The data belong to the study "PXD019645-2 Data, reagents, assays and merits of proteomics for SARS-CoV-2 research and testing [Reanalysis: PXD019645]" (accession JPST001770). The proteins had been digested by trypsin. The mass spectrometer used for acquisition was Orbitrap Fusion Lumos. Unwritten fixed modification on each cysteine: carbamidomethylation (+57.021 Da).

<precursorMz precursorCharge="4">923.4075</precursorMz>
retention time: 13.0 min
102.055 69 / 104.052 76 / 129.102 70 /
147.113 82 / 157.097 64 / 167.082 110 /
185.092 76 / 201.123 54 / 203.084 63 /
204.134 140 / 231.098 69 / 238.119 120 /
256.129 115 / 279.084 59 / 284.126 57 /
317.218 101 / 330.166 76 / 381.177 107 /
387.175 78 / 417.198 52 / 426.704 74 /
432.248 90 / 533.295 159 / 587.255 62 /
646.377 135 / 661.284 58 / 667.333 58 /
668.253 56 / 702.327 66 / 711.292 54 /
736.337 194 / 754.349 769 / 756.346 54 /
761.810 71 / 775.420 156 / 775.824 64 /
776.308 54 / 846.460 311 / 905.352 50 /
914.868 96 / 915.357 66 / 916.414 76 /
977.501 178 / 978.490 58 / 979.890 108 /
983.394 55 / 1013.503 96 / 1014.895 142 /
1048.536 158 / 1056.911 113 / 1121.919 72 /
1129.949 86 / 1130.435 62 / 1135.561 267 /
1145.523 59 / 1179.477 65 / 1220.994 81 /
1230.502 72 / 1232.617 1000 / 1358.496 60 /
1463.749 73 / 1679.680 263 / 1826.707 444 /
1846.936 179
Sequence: KGADHSSAPPADGDDEEMM(ox)ATEVTPSAMAELTDLGK (tentative, 50%); or KGADHSSAPPADGDDEEM(ox)MATEVTPSAMAELTDLGK (tentative, 45%)
These differ only in where the modification sits.
Fragment assignments, taking the likeliest candidate:
- 1232.617: y12
- 754.349: b8
- 846.460: y8
- 1135.561: y11
- 1679.680: b17
- 736.337: b8-H2O
- 977.501: y9
- 533.295: y5
- 1048.536: y10
- 775.420: y7
- 1014.895: b20^2+
- 204.134: y2
- 646.377: y6
- 238.119: int(SAP-H2O)
- 256.129: int(SAP)
- 1056.911: b21-NH3^2+
- 167.082: int(PS-H2O)
- 381.177: int(PPAD)
- 317.218: y3
- 432.248: y4
- 1129.949: b22^2+
- 147.113: y1
- 1220.994: b24-H2O^2+
- 185.092: int(PS)
- 104.052: imm. M
- 330.166: int(TEV)
- 129.102: y1-H2O
- 231.098: int(TE)
- 102.055: imm. E
- 1179.477: b23^2+
- 157.097: int(PS-CO)
- 775.824: b16^2+
- 203.084: int(AM)
- 279.084: int(MM(ox))
- 667.333: y13^2+
- 284.126: int(PAD)
- 711.292: b15^2+
- 201.123: int(VT)
- 417.198: b9-H2O^2+